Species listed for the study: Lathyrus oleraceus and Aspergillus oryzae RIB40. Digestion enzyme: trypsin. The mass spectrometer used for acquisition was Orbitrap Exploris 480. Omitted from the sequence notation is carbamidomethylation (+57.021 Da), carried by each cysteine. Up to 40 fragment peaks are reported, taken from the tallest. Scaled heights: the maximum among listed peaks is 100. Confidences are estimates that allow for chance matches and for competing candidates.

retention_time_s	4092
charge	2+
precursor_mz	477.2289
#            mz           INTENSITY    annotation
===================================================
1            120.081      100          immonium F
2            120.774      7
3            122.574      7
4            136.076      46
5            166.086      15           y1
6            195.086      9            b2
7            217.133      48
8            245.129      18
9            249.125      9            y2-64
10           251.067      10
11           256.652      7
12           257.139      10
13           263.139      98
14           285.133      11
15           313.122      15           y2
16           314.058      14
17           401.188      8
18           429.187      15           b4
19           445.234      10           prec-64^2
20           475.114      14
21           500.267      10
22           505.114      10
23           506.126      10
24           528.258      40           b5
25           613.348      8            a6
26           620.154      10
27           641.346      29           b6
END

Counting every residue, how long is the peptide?
Its length is 8 residues.

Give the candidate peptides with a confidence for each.
HGSFVLM[Oxidation]F
Match confidence: secure